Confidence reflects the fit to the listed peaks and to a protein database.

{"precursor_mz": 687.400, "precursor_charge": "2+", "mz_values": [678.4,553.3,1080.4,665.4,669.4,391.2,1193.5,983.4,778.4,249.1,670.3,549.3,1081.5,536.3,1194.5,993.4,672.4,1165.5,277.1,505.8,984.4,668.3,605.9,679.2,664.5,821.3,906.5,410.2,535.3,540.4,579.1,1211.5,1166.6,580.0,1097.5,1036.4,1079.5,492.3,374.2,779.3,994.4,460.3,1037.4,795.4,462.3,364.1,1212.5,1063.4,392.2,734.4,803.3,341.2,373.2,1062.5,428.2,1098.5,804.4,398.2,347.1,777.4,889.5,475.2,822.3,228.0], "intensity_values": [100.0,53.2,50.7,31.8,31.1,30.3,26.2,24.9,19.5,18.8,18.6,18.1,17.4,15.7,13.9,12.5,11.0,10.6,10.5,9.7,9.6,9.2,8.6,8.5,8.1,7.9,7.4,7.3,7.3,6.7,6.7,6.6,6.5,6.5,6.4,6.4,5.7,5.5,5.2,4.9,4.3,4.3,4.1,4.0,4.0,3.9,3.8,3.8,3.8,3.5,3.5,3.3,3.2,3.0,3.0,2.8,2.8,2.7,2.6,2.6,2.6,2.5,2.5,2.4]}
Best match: YISSQIER[Label:13C(6)]PIR[Label:13C(6)] [confident, 99%]
Modifications: a heavy SILAC label on R8 and a heavy SILAC label on R11 | Chemical formula: C48[13C]12H100N18O18 | Calculated monoisotopic mass: 1372.7866 Da | Intensity explained: 73% | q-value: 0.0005 | Order taken from the database: I6-E7
Fragment ions: a2 (249.1), b2 (277.1), b3 (364.1), y3-H2O (373.2), y3-NH3 (374.2), y3 (391.2), y3 iso1 (392.2), y6++ (398.2), y7++ (462.3), y8++ (505.8), y4-H2O (535.3), y4-NH3 (536.3), y9++ (549.3), y4 (553.3), b5 (579.1), y10++ (605.9), p-H2O++ (678.4), y6-H2O (777.4), y6-NH3 (778.4), y6-NH3 iso1 (779.3), y6 (795.4), b7-H2O (803.3), b7 (821.3), b7 iso1 (822.3), y7-NH3 (906.5), b8 (983.4), b8 iso1 (984.4), y8-NH3 (993.4), y8-NH3 iso1 (994.4), b9-H2O (1062.5), b9-NH3 (1063.4), y9-H2O (1079.5), b9 (1080.4), b9 iso1 (1081.5), y9 (1097.5), y9 iso1 (1098.5), a10 (1165.5), b10 (1193.5), b10 iso1 (1194.5)

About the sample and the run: The origin of the sample is Homo sapiens. Sample conditions: strain: 293T; material: cell lysate; extract: streptavidin affinity purification. Protein cleavage by trypsin. Acquisition instrument: LTQ Orbitrap Velos. Fragment m/z values are accurate only to about 0.5.